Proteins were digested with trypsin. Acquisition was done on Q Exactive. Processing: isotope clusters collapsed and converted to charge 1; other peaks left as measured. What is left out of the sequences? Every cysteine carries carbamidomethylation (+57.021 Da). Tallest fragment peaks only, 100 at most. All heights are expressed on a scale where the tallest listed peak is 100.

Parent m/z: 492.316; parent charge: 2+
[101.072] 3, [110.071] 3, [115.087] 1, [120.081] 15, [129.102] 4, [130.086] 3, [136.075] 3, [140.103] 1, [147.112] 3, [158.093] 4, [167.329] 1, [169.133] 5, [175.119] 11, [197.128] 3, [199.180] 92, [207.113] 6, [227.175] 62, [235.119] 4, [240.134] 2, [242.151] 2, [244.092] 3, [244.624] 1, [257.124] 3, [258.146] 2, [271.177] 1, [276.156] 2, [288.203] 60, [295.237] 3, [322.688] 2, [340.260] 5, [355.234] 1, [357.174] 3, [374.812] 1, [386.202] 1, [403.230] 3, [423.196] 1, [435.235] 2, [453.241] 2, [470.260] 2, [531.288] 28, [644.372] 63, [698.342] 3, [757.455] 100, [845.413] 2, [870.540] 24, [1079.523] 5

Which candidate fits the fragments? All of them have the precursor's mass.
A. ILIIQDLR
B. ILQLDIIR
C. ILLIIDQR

Best fit: A
Ion types: b and y; matched: 10 for A, 6 for B and 8 for C.

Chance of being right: 99%
Peaks accounted for:
- y_6, 757.455
- a_2, 199.180
- y_5, 644.372
- b_2, 227.175
- y_2, 288.203
- y_4, 531.288
- y_7, 870.540
- y_1, 175.119
- b_3, 340.260
- y_1-17, 158.093
- y_3, 403.230
- internal QD, 244.092
- internal IQD, 357.174
- immonium Q, 101.072
- y_5(2+), 322.688
- internal IIQD, 470.260
- internal IQ, 242.151
- internal IIQ, 355.234
- y_2-17, 271.177
- y_3-17, 386.202